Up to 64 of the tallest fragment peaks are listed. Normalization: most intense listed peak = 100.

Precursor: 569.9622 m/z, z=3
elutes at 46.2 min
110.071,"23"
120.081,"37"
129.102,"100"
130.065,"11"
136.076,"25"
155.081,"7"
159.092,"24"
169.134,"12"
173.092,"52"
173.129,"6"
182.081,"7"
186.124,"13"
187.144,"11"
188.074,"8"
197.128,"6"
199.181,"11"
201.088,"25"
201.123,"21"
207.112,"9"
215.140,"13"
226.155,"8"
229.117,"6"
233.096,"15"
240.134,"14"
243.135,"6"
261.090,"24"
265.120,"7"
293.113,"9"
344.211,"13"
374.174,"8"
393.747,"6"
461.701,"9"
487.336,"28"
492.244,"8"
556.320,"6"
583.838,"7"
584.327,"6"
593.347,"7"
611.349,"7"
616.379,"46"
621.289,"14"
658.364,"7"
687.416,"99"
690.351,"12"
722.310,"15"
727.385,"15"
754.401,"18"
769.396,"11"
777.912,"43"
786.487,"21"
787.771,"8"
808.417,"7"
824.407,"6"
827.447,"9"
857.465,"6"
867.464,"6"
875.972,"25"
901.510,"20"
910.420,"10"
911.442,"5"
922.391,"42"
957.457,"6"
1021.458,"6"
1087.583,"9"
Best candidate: AEKYEWDVAEARKI, very high
Modified residues: none; Theoretical neutral mass: 1706.8628 Da; Explained intensity: 46%; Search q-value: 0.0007; From protein: Elongation factor 2 (EEF2, P13639); Location: 636-649; Species: Homo sapiens; Precursor neutral mass: 1706.865 Da
Explained peaks: 487.34 (y4) | 616.38 (y5 +E) | 687.42 (y6 +A) | 344.21 (y6^2) | 786.49 (y7 +V) | 393.75 (y7^2) | 901.51 (y8 +D) | 1087.58 (y9 +W) | 690.35 (y11^2 +YE) | 754.40 (y12^2 +K) | 201.09 (b2 +AE) | 492.24 (b4 +KY) | 621.29 (b5 +E) | 922.39 (b7 +WD) | 461.70 (b7^2) | 1021.46 (b8 +V) | 173.09 (a2) | 265.12 (internal YE-CO) | 293.11 (internal YE) | 136.08 (imm(Y)) | 159.09 (imm(W))

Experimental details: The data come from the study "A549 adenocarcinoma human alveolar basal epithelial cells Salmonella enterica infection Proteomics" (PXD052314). The study's record names Escherichia coli and Homo sapiens. Recorded for this sample: strain: A549; material: cells. Keep in mind that nobody digested this sample with a protease before measuring it. MS instrument: Orbitrap Exploris 480 | fragmentation: HCD.